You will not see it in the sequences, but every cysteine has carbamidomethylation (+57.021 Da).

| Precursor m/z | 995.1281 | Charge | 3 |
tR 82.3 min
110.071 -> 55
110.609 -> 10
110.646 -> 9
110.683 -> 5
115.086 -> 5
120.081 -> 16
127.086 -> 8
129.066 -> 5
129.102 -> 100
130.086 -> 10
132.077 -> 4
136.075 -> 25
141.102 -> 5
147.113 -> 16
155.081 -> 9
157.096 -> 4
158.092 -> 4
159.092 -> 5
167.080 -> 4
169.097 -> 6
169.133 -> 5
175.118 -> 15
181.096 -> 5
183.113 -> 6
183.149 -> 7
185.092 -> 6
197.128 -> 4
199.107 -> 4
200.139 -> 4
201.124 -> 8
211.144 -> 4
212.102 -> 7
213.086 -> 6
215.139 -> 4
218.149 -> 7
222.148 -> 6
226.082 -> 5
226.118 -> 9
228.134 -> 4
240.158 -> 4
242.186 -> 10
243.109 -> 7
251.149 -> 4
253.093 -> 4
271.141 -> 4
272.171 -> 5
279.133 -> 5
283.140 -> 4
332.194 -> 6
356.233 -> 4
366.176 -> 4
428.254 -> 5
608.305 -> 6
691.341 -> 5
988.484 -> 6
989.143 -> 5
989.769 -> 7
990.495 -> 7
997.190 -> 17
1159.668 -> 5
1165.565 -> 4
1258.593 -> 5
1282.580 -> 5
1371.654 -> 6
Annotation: y1-H2O+ 129.102, imm(H) 110.071, imm(Y) 136.075, imm(F) 120.081, y1+ 147.113, y1-NH3+ 130.086, b2+ 242.186, y2-NH3+ 201.124, y2+ 218.149, y3+ 332.194, b8-H2O+ 988.484, b11+ 1371.654, y5+ 608.305, y6-CH4SO+ 691.341, internal LDH 366.176, y2-H2O+ 200.139, b3+ 356.233
Proposed peptide: LKNQEYETLDHLECDLNLM(+15.99)FENAK (90%)
Mods: oxidation on M19
Monoisotopic mass: 2982.3739 Da
Error: -3.8 ppm
Share of listed intensity explained: 51%
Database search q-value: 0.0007
Protein match: Protein polybromo-1 (PBRM1, Q86U86)
Residues: 437-460
Protein's organism: Homo sapiens
Neutral mass: 2982.362 Da

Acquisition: The sample comes from Homo sapiens. Cleavage enzyme: trypsin. For these measurements the instrument was Q Exactive and fragmentation was done by HCD.